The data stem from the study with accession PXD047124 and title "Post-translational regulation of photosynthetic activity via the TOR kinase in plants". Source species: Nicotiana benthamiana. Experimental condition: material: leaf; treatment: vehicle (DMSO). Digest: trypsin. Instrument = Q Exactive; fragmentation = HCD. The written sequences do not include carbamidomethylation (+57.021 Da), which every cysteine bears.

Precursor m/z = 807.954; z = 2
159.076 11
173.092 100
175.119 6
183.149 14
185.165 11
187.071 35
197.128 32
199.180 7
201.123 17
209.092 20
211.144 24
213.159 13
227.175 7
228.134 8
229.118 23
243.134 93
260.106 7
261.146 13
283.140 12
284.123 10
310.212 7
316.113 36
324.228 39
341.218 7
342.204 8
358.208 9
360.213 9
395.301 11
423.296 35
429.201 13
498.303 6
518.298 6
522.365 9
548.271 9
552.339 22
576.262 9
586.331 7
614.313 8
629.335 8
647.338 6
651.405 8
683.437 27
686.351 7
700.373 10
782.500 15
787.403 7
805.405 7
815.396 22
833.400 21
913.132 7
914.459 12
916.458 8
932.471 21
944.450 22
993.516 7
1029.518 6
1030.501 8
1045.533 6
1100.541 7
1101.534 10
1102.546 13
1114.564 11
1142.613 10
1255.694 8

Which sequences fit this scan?
#1 GEELFTGVVPILVEL - 99%

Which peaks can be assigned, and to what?
y2-H2O 243.134 | internal-PIL 324.228 | b3 316.113 | b2 187.071 | internal-VPIL 423.296 | y6 683.437 | b8-H2O 815.396 | internal-PILVE 552.339 | b8 833.400 | b9 932.471 | y7 782.500 | y2 261.146 | b4 429.201 | b9-H2O 914.459 | a2 159.076 | b11 1142.613 | y3 360.213 | a5 548.271 | b5 576.262 | y3-H2O 342.204 | b12 1255.694 | a8 805.405 | internal-VPI 310.212 | b10 1029.518

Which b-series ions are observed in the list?
b2, b3, b4, b5, b8, b9, b10, b11 and b12.